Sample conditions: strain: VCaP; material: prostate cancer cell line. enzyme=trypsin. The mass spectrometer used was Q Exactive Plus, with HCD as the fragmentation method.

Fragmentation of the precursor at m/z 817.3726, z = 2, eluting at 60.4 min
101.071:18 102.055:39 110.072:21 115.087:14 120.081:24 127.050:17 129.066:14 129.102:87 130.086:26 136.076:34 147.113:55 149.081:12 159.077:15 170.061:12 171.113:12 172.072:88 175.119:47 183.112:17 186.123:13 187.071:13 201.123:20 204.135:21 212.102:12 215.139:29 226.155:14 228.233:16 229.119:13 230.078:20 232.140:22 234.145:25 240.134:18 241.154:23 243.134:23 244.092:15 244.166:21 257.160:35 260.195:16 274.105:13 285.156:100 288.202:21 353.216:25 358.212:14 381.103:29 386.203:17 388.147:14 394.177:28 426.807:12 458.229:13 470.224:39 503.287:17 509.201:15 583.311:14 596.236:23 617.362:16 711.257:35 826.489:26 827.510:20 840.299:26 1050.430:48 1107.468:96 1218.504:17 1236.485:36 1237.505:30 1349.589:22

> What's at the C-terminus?
The residue is lysine (K).

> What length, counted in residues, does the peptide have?
15 amino acid residues.

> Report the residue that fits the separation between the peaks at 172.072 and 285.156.
The step is 113.084; leucine or isoleucine (L/I) has residue mass 113.084 and matches it.

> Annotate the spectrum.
{"147.113": "y1", "234.145": "y2", "394.177": "y3", "509.201": "y4", "596.236": "y5", "711.257": "y6", "840.299": "y7", "1050.430": "y9", "1107.468": "y10", "1236.485": "y11", "1349.589": "y12", "172.072": "b2", "285.156": "b3", "129.102": "y1-H2O", "130.086": "y1-NH3", "1218.504": "y11-H2O", "257.160": "a3", "102.055": "immonium E"}

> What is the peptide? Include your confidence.
GNLLEGPLEDSDC[Carbamidomethyl]SK (confidence 99%)

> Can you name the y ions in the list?
y1, y2, y3, y4, y5, y6, y7, y9, y10, y11 and y12.

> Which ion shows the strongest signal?
The ion at m/z 285.156 is b3, corresponding to the first 3 residues (GNL), charge 1+.

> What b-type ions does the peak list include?
b2 and b3.